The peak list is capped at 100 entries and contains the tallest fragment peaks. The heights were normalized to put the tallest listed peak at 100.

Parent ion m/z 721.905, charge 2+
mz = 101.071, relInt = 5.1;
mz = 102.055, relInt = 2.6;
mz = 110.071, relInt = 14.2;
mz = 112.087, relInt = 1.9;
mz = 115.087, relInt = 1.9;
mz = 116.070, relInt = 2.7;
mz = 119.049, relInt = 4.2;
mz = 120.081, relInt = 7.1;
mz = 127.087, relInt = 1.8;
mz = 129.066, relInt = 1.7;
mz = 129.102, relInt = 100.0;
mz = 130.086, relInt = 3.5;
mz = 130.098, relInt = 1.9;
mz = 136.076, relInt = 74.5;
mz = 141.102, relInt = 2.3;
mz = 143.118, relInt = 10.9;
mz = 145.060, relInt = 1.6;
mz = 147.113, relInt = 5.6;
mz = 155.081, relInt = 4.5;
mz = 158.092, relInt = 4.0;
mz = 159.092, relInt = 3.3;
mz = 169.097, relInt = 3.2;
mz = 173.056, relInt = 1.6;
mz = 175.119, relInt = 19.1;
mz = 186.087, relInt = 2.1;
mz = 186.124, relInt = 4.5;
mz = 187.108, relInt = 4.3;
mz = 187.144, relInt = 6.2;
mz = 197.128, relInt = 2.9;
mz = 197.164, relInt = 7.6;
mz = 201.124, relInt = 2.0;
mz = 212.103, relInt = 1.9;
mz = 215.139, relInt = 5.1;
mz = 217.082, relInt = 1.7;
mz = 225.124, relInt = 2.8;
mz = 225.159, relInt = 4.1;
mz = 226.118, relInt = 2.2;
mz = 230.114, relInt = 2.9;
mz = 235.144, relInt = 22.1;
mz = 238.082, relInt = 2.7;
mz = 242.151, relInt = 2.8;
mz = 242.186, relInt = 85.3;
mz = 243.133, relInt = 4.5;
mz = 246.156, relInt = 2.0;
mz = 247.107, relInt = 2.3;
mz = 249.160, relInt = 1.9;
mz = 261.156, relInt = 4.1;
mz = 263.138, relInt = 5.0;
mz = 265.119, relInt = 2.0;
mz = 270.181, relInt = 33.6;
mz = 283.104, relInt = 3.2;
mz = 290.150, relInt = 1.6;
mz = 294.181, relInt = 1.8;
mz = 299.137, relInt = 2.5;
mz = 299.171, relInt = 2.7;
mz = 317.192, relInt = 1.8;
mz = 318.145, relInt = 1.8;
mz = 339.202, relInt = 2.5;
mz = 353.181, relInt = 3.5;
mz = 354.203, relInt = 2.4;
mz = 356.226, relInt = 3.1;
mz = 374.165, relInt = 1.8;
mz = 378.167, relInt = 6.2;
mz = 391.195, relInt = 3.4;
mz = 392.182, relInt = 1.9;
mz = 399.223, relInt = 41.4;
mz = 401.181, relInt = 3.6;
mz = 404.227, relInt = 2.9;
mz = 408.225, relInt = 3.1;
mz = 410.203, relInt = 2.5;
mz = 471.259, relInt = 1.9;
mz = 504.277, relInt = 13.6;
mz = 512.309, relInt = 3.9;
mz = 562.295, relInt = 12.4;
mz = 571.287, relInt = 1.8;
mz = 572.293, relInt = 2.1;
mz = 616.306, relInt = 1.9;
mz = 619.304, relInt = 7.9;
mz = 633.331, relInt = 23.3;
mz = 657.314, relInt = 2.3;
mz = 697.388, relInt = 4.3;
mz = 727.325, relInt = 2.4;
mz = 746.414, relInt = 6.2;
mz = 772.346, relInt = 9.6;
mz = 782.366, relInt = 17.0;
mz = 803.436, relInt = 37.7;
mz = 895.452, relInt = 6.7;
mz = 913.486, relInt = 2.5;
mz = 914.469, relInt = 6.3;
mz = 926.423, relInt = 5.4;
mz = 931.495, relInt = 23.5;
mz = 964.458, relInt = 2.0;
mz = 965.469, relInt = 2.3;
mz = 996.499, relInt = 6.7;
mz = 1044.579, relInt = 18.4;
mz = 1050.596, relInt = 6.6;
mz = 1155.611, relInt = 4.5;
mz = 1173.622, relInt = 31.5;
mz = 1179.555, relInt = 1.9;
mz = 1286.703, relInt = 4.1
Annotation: 129.102: a1, 242.186: a2, 399.223: b3, 803.436: y9, 270.181: b2, 1173.622: y12, 931.495: y10, 633.331: y7, 175.119: y1, 1044.579: y11, 562.295: y6, 914.469: y10-NH3, 746.414: y8, 101.071: immonium Q, 215.139: internal-IE-CO, 1155.611: y12-H2O, 243.133: internal-IE, 697.388: b6, 1286.703: y13, 158.092: y1-NH3, 512.309: b4, 404.227: y4, 230.114: internal-AGT, 225.124: internal-IE-H2O, 242.151: internal-LQ, 299.171: internal-LQG, 102.055: immonium E, 913.486: y10-H2O, 186.087: internal-QG, 246.156: y2, 616.306: y7-NH3, 212.103: internal-AGT-H2O, 112.087: immonium R-NH3, 317.192: y3, 129.066: internal-AG
Candidate sequences:
1) (cam)-VIELQGIAGTSAAR	fairly high
PTMs: carbamidomethylation on the N-terminus | Monoisotopic mass: 1441.7889 Da | Intensity explained: 59% | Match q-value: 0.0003 | Source protein: Ribose import binding protein RbsB (rbsB, P02925) | Species: Escherichia coli | Observed mass: 1441.795 Da | Stretches of unproven order: G9-T10

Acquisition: Organism of origin: Escherichia coli. Digest: trypsin. The instrument in this experiment was Q Exactive; ions were fragmented by HCD.